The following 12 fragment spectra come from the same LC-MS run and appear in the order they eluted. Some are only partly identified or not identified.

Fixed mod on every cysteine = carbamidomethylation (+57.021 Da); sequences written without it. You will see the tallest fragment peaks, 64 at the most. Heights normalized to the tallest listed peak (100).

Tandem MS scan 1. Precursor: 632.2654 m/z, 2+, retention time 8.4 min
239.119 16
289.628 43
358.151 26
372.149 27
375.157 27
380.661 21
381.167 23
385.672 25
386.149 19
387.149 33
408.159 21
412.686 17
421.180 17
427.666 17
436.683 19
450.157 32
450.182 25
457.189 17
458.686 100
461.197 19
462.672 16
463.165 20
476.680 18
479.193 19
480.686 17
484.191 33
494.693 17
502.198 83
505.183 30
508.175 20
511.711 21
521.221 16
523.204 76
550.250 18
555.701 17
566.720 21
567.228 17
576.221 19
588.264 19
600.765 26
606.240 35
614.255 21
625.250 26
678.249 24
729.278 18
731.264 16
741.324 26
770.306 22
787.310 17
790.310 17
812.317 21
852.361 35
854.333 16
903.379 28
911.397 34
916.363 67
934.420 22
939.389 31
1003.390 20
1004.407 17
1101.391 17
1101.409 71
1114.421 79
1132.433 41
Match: THM(+15.99)HTYESEI (almost certain)
Monoisotopic mass: 1262.5238 Da
Bonds covered: 6 of 9
Stretches of unproven order: T1-M3, T5-Y6
Labelled peaks: 358.151 a3; 386.149 b3; 458.686 b7 2+; 502.198 b8 2+; 523.204 b4; 566.720 b9 2+; 606.240 b5-H2O; 741.324 y6; 787.310 b6; 852.361 b7-CH4SO; 916.363 b7; 939.389 b8-CH4SO; 1003.390 b8; 1114.421 b9-H2O; 1132.433 b9

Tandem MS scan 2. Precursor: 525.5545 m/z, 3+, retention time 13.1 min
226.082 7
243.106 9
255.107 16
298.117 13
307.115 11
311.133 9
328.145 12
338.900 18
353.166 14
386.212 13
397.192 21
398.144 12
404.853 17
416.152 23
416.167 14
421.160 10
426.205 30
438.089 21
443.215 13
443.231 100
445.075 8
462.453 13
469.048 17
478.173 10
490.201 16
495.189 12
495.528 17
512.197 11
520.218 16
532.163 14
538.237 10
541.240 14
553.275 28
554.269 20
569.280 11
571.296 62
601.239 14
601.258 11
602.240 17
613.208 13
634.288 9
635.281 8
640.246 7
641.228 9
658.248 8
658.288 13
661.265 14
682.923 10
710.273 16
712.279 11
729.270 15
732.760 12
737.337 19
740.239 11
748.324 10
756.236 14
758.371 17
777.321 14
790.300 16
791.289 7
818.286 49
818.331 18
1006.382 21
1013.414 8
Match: YDHGQGCWQGPNR (almost certain)
Monoisotopic mass: 1573.6481 Da
Bonds covered: 7 of 12
Stretches of unproven order: Y1-H3, G4-Q5, P11-R13
Labelled peaks: 243.106 GQG internal; 386.212 y3; 398.144 b3-H2O; 416.152 b3; 426.205 y4-NH3; 443.231 y4; 554.269 y5-NH3; 571.296 y5; 601.239 b5; 640.246 b6-H2O; 641.228 b6-NH3; 658.248 b6; 818.286 b7

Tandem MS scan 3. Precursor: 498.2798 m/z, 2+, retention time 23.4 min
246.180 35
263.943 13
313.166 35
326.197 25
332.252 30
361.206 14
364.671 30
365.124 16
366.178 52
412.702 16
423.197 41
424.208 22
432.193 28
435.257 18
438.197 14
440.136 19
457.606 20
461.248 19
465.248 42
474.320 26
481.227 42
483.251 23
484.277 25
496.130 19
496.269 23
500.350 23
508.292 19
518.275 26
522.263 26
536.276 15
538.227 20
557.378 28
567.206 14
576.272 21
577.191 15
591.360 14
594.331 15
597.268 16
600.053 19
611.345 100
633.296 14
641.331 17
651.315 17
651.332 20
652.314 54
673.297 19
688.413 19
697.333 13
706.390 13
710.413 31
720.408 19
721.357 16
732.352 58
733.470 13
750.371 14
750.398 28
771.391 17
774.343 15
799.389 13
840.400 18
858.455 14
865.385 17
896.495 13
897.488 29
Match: VGEVHIDVK (almost certain)
Monoisotopic mass: 994.5447 Da
Bonds covered: 5 of 8
Stretches of unproven order: V1-E3, V8-K9
Labelled peaks: 246.180 y2; 361.206 y3; 522.263 b5; 611.345 y5; 710.413 y6; 732.352 b7-H2O; 750.371 b7

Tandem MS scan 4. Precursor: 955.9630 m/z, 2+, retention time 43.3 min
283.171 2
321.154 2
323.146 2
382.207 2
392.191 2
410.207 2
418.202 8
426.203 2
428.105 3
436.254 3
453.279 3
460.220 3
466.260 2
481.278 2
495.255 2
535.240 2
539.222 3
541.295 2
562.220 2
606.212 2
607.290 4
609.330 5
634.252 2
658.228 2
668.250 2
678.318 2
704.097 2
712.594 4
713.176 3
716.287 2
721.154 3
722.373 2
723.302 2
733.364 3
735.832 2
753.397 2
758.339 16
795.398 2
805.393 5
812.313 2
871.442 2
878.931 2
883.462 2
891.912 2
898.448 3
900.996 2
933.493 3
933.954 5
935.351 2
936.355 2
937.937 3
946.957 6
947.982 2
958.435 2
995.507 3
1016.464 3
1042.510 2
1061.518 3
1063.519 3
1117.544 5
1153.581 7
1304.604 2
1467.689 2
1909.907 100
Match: GPQVVQDATGSLPQDGADR (highly likely)
Monoisotopic mass: 1909.9130 Da
Bonds covered: 8 of 18
From protein: Papilin isoform X1 (paplna, A0ABM3DTB4)
Stretches of unproven order: G1-P2, Q3-V4, D7-A8, T9-S11, P13-D15, G16-R19
Labelled peaks: 382.207 b4; 418.202 y4; 453.279 a5; 481.278 b5; 609.330 b6; 758.339 y7; 795.398 b8; 871.442 y8; 878.931 y17 2+; 946.957 precursor-H2O 2+; 1153.581 b12

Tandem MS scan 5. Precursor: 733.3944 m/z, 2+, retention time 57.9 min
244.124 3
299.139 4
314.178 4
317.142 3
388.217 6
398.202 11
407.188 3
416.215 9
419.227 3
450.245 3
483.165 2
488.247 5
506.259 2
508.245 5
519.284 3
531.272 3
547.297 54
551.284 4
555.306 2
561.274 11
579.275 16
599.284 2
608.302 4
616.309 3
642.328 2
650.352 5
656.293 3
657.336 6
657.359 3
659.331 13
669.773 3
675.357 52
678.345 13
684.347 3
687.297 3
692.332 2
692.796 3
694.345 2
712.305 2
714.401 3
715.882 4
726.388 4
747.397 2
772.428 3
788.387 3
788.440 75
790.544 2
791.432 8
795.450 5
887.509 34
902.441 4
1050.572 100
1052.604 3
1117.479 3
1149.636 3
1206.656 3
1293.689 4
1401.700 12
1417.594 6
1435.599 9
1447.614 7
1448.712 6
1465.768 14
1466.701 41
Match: ATSGVYVIQPAGFR (almost certain)
Monoisotopic mass: 1464.7725 Da
Bonds covered: 9 of 13
From protein: Angiopoietin-related protein 5-like (LOC115199059, A0A674DNM8)
Stretches of unproven order: A1-T2, A11-R14
Labelled peaks: 299.139 b4-H2O; 317.142 b4; 388.217 a5; 398.202 b5-H2O; 416.215 b5; 419.227 GVYV internal; 450.245 y4; 547.297 y5; 551.284 a6; 579.275 b6; 650.352 a7; 675.357 y6; 678.345 b7; 788.440 y7; 791.432 b8; 887.509 y8; 1050.572 y9; 1149.636 y10; 1206.656 y11; 1293.689 y12; 1465.768 precursor

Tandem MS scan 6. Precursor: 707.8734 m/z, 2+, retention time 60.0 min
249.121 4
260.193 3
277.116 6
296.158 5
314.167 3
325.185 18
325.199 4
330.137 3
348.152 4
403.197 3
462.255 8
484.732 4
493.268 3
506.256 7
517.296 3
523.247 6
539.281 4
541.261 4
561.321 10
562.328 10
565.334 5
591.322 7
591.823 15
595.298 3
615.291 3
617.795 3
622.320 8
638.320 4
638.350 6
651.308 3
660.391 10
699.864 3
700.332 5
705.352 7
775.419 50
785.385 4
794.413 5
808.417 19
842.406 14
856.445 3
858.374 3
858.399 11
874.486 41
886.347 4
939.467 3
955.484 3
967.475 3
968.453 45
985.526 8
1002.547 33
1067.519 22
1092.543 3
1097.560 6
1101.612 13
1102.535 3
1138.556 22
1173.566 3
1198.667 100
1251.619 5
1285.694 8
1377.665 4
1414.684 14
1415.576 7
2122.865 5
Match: ESPVQVDVVSDLK (almost certain)
Monoisotopic mass: 1413.7351 Da
Bonds covered: 10 of 12
Stretches of unproven order: S10-D11, L12-K13
Labelled peaks: 260.193 y2; 325.185 PVQ internal; 462.255 y4; 493.268 y9-NH3 2+; 523.247 b5-H2O; 539.281 PVQVD internal; 541.261 b5; 561.321 y5; 591.322 y11-NH3 2+; 622.320 b6-H2O; 638.350 PVQVDV internal; 660.391 y6; 775.419 y7; 874.486 y8; 985.526 y9-NH3; 1002.547 y9; 1101.612 y10; 1198.667 y11; 1285.694 y12

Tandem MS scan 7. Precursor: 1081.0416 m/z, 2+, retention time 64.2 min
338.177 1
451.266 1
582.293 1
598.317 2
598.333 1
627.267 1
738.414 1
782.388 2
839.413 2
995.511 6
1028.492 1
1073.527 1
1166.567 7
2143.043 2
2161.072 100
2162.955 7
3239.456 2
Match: VGVIDNPSGGVPSEDSTVLYR (highly likely)
Monoisotopic mass: 2160.0699 Da
Bonds covered: 6 of 20
Stretches of unproven order: V1-N6, P7-G9, G10-V11, P12-D15, S16-V18, Y20-R21
Labelled peaks: 338.177 y2; 451.266 y3; 598.317 b6; 738.414 y6; 782.388 y15 2+; 839.413 b9; 995.511 b11; 1166.567 y10; 2161.072 precursor

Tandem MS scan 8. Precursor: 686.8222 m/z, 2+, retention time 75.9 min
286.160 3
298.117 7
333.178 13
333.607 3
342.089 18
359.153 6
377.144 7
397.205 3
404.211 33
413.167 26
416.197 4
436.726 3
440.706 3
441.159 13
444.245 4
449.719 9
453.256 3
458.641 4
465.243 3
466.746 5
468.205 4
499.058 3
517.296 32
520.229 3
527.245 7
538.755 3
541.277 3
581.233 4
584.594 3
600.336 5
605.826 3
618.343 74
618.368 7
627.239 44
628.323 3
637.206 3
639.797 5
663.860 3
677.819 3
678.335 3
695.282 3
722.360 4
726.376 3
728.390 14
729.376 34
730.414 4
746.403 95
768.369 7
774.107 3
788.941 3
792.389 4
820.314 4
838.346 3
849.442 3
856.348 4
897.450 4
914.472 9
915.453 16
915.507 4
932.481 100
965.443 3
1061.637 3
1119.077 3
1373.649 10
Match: (-17.03)-QDDVWQTLAGEK (almost certain)
Monoisotopic mass: 1371.6307 Da
Bonds covered: 7 of 11
Stretches of unproven order: Q1-D3, G10-K12
Labelled peaks: 333.178 y3; 342.089 b3; 404.211 y4; 413.167 a4; 441.159 b4; 466.746 y8 2+; 517.296 y5; 600.336 y6-H2O; 618.343 y6; 627.239 b5; 677.819 precursor-H2O 2+; 728.390 y7-H2O; 729.376 y7-NH3; 746.403 y7; 838.346 b7-H2O; 856.348 b7; 914.472 y8-H2O; 915.453 y8-NH3; 932.481 y8

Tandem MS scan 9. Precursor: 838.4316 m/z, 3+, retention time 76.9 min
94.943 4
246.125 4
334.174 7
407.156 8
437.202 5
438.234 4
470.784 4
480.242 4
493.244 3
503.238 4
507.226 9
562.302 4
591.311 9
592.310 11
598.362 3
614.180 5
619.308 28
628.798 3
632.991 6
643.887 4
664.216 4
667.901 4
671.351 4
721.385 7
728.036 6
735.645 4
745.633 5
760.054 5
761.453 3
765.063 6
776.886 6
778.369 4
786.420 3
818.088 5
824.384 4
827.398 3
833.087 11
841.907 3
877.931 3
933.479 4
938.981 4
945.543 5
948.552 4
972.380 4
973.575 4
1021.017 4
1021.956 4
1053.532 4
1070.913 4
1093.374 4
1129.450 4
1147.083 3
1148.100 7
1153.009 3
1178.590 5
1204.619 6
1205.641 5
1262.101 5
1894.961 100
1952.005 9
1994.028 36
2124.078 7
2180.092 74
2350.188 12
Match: YGIGEVPEVEVHSGDLAYVGGLPR (highly likely)
Monoisotopic mass: 2512.2598 Da
Bonds covered: 9 of 23
Stretches of unproven order: G4-E5, P7-V11, S13-D15, L16-Y18, V19-R24
Labelled peaks: 334.174 b3; 591.311 a6; 598.362 y6; 619.308 b6; 671.351 y13 2+; 765.063 y22 3+; 776.886 y15-NH3 2+; 827.398 b8-H2O; 938.981 y18-H2O 2+; 945.543 y9; 1053.532 y20-NH3 2+; 1147.083 y22 2+; 1204.619 y12; 1894.961 y18; 1994.028 y19; 2180.092 y21; 2350.188 y23

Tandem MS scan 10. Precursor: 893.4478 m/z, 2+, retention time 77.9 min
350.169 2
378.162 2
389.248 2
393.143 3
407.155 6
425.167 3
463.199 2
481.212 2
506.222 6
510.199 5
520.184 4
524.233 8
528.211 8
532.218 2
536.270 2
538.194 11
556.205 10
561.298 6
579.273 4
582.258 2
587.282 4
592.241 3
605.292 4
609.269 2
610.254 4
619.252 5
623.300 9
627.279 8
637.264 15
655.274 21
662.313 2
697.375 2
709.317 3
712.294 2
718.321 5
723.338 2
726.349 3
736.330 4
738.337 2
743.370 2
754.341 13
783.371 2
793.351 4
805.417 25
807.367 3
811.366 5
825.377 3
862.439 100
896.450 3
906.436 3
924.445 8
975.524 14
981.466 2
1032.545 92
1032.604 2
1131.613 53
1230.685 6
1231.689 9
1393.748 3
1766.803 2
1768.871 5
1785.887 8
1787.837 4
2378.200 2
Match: MSSSYVVGIGPFGDITR (almost certain)
Monoisotopic mass: 1784.8767 Da
Bonds covered: 9 of 16
Stretches of unproven order: M1-S4, P11-F12, G13-D14, I15-R17
Labelled peaks: 350.169 SYV internal; 389.248 y3; 393.143 b4; 425.167 SSSY internal; 528.211 a5; 538.194 b5-H2O; 556.205 b5; 561.298 y5; 627.279 a6; 637.264 b6-H2O; 655.274 b6; 697.375 y13 2+; 726.349 a7; 736.330 b7-H2O; 754.341 b7; 783.371 a8; 793.351 b8-H2O; 805.417 y7; 811.366 b8; 862.439 y8; 896.450 a9; 906.436 b9-H2O; 924.445 b9; 975.524 y9; 981.466 b10; 1032.545 y10; 1131.613 y11; 1230.685 y12; 1393.748 y13; 1785.887 precursor

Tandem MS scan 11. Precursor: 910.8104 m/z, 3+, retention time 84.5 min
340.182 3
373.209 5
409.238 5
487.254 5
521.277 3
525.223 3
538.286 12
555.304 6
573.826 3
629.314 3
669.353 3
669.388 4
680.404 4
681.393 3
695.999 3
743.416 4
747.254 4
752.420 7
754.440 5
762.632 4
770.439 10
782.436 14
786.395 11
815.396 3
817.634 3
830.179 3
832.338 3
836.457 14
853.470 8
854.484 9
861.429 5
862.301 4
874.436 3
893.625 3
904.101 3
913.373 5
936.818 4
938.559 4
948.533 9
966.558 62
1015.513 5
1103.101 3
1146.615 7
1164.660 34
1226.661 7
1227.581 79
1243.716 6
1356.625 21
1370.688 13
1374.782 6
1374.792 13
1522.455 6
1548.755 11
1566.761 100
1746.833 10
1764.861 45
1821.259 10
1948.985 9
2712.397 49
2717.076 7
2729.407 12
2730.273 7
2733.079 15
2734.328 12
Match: TPVSGLNIALPTPIEPDTQGLENPEK (highly likely)
Monoisotopic mass: 2729.4123 Da
Bonds covered: 12 of 25
Stretches of unproven order: T1-L6, P11-T12, P13-I14, P16-D17, T18-Q19, G20-E22, P24-K26
Labelled peaks: 373.209 y3; 487.254 y4; 538.286 PTPIE internal; 555.304 b6; 669.353 b7; 754.440 a8; 782.436 b8; 786.395 y7; 836.457 b9-NH3; 853.470 b9; 938.559 a10; 948.533 b10-H2O; 966.558 b10; 1015.513 y9; 1164.660 b12; 1227.581 y11; 1243.716 b13-H2O; 1356.625 y12; 1374.792 b14; 1548.755 y14-H2O; 1566.761 y14; 1746.833 y16-H2O; 1764.861 y16; 1948.985 y18

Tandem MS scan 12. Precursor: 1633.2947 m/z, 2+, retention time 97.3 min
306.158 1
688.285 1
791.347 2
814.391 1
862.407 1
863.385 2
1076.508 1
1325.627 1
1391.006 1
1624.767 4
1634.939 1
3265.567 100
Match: AAVSDQLENTYTTALLSYTFTLAQNQDMR (about even)
Labelled peaks: 306.158 y2; 791.347 y6; 814.391 b8; 1076.508 y9; 1624.767 precursor-NH3 2+; 3265.567 precursor

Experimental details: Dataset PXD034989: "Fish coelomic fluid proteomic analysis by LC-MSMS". Protease for the digest: trypsin. Instrument of acquisition: timsTOF Pro.